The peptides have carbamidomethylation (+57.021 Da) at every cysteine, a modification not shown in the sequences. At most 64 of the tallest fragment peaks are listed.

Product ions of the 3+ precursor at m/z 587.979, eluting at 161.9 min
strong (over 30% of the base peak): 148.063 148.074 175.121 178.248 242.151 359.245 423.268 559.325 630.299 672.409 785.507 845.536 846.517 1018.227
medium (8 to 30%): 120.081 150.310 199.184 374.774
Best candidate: IQCIDISM[+15.9949]ILAEAIR
Est. probability: 90%
Modified residues: oxidation on M8
Formula: C75H132N20O24S2
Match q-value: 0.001
Measured neutral mass: 1760.915 Da
Fragment matches: y1 175.12 | b2 242.15 | y3 359.25 | y5 559.33 | b5 630.30 | y6 672.41

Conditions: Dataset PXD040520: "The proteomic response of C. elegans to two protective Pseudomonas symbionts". Sample organism: Caenorhabditis elegans. Recorded for this sample: material: whole body; genotype: wild type; treatment: Pseudomonas lurida MYb11; time: 12 h post L4 (young adult); medium: peptone-free medium plates. The digestion used trypsin. For these measurements the instrument was Orbitrap Fusion Lumos and fragmentation was done by HCD.